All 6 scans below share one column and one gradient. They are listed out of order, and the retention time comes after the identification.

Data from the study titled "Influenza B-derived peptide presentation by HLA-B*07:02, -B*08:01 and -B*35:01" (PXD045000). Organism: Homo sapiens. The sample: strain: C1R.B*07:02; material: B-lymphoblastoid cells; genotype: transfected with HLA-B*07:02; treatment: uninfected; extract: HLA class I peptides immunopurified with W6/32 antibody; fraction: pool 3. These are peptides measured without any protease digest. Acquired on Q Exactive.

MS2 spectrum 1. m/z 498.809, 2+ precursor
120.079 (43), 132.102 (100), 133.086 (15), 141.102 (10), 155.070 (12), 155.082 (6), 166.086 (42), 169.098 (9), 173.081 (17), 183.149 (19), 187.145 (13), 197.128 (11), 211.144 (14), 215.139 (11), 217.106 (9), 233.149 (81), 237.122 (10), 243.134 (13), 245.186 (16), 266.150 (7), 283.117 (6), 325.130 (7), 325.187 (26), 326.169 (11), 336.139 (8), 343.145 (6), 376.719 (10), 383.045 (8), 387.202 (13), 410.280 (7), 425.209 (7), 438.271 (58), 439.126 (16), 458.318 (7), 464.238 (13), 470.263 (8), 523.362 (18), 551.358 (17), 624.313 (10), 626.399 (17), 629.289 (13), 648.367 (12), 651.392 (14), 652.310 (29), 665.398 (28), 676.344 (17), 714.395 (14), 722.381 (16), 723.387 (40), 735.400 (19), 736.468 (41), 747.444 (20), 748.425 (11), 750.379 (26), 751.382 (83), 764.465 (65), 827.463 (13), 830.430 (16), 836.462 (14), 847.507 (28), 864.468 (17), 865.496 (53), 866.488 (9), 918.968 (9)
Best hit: LPINIGGVTL [0.98]
Matched peaks:
y1 132.102
a2 183.149
b2 211.144
y2-H2O 215.139
y2 233.149
int PIN 325.187
b4 438.271
a5 523.362
b5 551.358
b7-NH3 648.367
b7 665.398
a8 736.468
b8-NH3 747.444
b8 764.465
b9-H2O 847.507
tR = 74.6 min

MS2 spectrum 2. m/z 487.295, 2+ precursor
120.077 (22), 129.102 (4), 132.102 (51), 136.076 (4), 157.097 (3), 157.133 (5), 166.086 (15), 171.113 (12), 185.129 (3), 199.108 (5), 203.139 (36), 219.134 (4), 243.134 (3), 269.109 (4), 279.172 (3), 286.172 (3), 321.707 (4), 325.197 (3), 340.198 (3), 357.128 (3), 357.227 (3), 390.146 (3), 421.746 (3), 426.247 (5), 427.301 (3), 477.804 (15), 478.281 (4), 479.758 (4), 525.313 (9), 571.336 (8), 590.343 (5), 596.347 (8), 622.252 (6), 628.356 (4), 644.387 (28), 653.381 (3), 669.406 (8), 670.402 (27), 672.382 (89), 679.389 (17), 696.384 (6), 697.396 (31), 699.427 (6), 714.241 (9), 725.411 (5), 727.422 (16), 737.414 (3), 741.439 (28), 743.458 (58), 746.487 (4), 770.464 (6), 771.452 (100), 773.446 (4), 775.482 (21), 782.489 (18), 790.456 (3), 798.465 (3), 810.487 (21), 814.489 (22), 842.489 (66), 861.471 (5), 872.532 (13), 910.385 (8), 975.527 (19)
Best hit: TPARVFVAL [0.99]
Matched peaks:
y1 132.102
a2 171.113
y2-H2O 185.129
b2 199.108
y2 203.139
int PAR 325.197
b8^2+ 421.746
b4 426.247
b5 525.313
int PARVF 571.336
a6 644.387
int PARVFV 670.402
b6 672.382
a7 743.458
b7 771.452
y7 775.482
a8 814.489
b8 842.489
y8 872.532
tR = 46.9 min

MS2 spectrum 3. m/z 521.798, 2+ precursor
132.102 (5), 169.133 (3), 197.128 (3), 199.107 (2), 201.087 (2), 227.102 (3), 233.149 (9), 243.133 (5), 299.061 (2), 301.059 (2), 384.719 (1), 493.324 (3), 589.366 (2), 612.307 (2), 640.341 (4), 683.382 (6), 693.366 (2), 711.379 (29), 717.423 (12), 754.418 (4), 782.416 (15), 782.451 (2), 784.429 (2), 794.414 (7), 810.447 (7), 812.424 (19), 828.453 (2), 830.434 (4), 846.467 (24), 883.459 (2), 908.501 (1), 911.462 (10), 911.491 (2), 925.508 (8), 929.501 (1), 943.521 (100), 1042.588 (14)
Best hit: VPEQRTVTL [0.99]
Matched peaks:
y1 132.102
a2 169.133
b2 197.128
int PE-CO 199.107
int PE 227.102
y2 233.149
y5 589.366
int PEQRT 612.307
a6 683.382
b6-H2O 693.366
b6 711.379
y6 717.423
a7 782.451
b7 810.447
y7-H2O 828.453
y7 846.467
b8 911.491
y8-H2O 925.508
y8 943.521
parent 1042.588
tR = 31.7 min

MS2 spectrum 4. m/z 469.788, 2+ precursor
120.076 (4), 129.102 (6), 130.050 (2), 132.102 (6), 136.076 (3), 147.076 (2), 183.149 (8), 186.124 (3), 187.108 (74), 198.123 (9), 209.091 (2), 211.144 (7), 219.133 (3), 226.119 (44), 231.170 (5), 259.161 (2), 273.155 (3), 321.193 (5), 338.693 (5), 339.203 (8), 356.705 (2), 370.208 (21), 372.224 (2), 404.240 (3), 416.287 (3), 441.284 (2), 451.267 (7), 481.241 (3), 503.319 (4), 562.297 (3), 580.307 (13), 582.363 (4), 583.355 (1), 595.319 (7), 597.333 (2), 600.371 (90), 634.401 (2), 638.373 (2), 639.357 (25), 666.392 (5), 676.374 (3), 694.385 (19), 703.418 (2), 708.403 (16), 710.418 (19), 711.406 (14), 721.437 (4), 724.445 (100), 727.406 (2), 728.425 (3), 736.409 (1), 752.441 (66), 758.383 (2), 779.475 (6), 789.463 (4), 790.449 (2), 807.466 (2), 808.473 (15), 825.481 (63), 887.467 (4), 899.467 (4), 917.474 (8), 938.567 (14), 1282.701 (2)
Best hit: IPQPSGKVL [0.99]
Matched peaks:
y1 132.102
a2 183.149
b2 211.144
y2 231.170
int SGK 273.155
b3-H2O 321.193
b3 339.203
int PSGK 370.208
int SGKV 372.224
b8^2+ 404.240
y4 416.287
y5 503.319
b6-H2O 562.297
b6 580.307
y6-H2O 582.363
int PQPSGK 595.319
y6 600.371
b7 708.403
y7-H2O 710.418
y7-NH3 711.406
y7 728.425
a8 779.475
b8-H2O 789.463
b8-NH3 790.449
b8 807.466
y8 825.481
parent 938.567
tR = 33.6 min

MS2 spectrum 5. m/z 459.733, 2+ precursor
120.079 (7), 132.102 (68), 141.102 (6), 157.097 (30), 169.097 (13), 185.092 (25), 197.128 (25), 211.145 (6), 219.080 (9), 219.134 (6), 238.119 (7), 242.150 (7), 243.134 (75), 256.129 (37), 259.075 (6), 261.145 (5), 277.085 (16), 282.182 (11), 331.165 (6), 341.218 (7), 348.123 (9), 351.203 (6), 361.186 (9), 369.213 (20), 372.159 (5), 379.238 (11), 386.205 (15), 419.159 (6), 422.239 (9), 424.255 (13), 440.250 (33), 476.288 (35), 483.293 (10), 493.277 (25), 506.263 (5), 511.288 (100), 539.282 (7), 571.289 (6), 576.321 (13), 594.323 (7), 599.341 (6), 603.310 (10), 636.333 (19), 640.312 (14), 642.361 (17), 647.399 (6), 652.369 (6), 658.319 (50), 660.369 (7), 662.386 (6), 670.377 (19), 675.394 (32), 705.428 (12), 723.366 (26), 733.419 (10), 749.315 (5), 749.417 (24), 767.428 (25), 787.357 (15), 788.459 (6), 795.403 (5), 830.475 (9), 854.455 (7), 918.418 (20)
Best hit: SPALAAM[Oxidation]EL [0.99]
Matched peaks:
y1 132.102
int PA-CO 141.102
a2 157.097
int PA 169.097
b2 185.092
int AM[Oxidation] 219.080
b3-H2O 238.119
y2-H2O 243.134
b3 256.129
int M[Oxidation]E-H2O 259.075
y2 261.145
int M[Oxidation]E 277.085
int PAL 282.182
a4 341.218
int AM[Oxidation]E 348.123
b4-H2O 351.203
b4 369.213
int AAM[Oxidation]E 419.159
b5-H2O 422.239
int PALAA 424.255
b5 440.250
a6 483.293
b6-H2O 493.277
b6 511.288
int PALAAM[Oxidation] 571.289
b7-CH4SO 594.323
y6-CH4SO 599.341
b7-H2O 640.312
b7 658.319
y7-CH4SO 670.377
b8-CH4SO 723.366
y8-CH4SO 767.428
b8 787.357
tR = 46.7 min

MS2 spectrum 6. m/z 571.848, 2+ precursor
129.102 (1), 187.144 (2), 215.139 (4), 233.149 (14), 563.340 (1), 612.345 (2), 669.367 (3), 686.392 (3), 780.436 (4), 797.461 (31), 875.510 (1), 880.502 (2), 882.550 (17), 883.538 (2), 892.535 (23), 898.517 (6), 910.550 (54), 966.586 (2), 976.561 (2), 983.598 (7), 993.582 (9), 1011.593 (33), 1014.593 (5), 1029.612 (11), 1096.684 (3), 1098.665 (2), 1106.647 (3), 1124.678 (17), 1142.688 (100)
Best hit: KPRTEGKITL [0.99]
Matched peaks:
y2-H2O 215.139
y2 233.149
parent-NH3^2+ 563.340
b5 612.345
b6 669.367
b7-NH3 780.436
b7 797.461
a8 882.550
b8-H2O 892.535
b8 910.550
a9 983.598
b9-H2O 993.582
b9 1011.593
y9 1014.593
parent 1142.688
tR = 21.8 min